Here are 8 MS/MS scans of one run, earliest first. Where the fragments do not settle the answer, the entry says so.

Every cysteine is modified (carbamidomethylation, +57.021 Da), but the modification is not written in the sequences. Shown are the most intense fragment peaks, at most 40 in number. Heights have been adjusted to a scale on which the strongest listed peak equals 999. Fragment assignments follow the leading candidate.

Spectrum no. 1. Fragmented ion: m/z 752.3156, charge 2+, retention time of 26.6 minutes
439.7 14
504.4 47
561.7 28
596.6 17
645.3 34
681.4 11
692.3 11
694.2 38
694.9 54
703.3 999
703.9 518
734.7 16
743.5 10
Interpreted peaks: -
Interpretation: unidentified

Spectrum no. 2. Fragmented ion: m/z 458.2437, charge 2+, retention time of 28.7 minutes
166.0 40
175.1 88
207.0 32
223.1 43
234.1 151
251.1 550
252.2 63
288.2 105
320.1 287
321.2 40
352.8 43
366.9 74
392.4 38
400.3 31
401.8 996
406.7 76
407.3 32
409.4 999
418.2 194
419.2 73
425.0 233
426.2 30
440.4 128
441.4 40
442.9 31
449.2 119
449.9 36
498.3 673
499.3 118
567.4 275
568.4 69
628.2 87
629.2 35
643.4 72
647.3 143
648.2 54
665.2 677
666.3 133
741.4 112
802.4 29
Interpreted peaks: 175.1 -> y1 +R, 288.2 -> y2 +I, 498.3 -> y4 +PI, 665.2 -> y5 +S[+79.9663], 802.4 -> y6 +H, 401.8 -> y6++, 251.1 -> b2 +IH, 418.2 -> b3 +S[+79.9663], 628.2 -> b5 +PI, 741.4 -> b6 +I, 567.4 -> y5-H3PO4, 647.3 -> y5-H2O, 352.8 -> y6-H3PO4++, 320.1 -> b3-H3PO4, 400.3 -> b3-H2O, 643.4 -> b6-H3PO4, 223.1 -> a2, 409.4 -> precursor-H3PO4++, 449.2 -> precursor-H2O++, 419.2 -> b3 M+1, 499.3 -> y4 M+1, 568.4 -> y5-H3PO4 M+1, 629.2 -> b5 M+1, 648.2 -> y5-H2O M+1, 666.3 -> y5 M+1
Interpretation: IHS[+79.9663]PIIR 0.95

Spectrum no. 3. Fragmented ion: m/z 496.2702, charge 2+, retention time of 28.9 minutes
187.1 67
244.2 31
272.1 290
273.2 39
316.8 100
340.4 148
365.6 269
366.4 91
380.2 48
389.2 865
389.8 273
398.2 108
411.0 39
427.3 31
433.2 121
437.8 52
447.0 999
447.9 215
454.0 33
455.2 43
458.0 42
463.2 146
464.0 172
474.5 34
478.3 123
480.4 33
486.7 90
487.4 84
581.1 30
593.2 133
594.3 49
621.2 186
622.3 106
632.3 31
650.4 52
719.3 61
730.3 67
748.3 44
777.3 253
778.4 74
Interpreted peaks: -
Interpretation: none found

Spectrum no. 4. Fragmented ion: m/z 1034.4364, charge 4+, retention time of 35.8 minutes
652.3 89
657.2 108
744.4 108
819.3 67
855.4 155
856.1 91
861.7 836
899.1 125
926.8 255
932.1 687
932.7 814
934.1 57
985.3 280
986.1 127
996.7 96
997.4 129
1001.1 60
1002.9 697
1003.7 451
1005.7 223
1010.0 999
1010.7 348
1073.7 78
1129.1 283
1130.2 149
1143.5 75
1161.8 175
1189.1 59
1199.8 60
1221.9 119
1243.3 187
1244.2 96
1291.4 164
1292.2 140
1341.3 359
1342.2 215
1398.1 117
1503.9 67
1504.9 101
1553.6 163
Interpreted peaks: 744.4 -> y13++, 985.3 -> y18++, 657.2 -> y18+++, 1291.4 -> y24++, 861.7 -> y24+++, 932.1 -> y26+++ +PD, 1503.9 -> y28++ +PD, 1002.9 -> y28+++, 1221.9 -> y33+++, 1341.3 -> b11, 1553.6 -> b13 +PD, 934.1 -> b17-H3PO4++, 652.3 -> y11++ or b6-H3PO4, 899.1 -> b7-H2O or y16++, 1243.3 -> y23++ or b11-H3PO4, 1010.0 -> precursor-H3PO4++++, 1342.2 -> b11 M+1
Interpretation: VEDKT[+79.9663]PS[+79.9663]PDPDPDPTVNSDGDHGDLAPCKVEENTAQK 0.85

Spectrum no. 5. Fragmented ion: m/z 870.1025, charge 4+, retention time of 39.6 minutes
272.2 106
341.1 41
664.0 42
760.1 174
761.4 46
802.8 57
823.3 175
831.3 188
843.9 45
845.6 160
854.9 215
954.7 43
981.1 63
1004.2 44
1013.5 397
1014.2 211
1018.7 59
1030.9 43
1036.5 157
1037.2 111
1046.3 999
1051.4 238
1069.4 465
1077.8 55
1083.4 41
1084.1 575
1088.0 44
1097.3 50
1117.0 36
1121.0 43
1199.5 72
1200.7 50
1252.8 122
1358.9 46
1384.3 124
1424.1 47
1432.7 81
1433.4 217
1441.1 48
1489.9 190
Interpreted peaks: -
Interpretation: no peptide assigned

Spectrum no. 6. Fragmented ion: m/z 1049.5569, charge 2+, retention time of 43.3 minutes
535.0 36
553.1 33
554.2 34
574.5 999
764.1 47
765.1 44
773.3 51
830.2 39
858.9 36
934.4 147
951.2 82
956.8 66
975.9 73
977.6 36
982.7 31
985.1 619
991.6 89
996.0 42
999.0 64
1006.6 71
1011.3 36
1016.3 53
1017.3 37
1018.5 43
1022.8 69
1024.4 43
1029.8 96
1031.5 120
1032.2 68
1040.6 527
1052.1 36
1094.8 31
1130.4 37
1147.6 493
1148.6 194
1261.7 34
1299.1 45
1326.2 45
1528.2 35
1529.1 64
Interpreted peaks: -
Interpretation: not identified

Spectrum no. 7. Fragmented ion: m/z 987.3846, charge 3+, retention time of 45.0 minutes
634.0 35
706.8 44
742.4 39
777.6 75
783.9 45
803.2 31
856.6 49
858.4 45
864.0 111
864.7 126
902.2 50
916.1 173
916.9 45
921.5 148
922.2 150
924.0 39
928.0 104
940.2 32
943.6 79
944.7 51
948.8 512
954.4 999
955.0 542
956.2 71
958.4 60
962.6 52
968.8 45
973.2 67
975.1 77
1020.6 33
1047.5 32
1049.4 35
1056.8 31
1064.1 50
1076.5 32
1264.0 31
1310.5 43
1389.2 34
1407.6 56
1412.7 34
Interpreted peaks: -
Interpretation: none found

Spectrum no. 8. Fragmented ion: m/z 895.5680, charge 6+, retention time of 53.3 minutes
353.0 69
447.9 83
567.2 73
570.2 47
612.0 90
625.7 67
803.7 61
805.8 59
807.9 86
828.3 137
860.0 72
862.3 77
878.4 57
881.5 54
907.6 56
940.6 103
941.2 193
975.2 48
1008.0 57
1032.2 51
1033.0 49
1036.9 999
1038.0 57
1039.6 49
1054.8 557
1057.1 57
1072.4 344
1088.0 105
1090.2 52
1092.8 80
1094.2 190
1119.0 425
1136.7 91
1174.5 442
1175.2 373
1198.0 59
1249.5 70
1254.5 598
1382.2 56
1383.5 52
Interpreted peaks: -
Interpretation: no reliable match

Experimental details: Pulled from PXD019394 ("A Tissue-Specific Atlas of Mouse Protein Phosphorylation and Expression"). Species: Mus musculus. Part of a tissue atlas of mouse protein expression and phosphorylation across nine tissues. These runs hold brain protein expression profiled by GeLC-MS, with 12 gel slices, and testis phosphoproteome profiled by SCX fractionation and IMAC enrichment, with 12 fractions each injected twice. Experimental condition: run type: fraction series; material: testis; extract: phosphopeptides, SCX-IMAC enrichment; fraction: 10. Cleavage enzyme: trypsin. Spectra were acquired by CID fragmentation; the instrument was LTQ Orbitrap. Fragment m/z values are accurate only to about 0.5.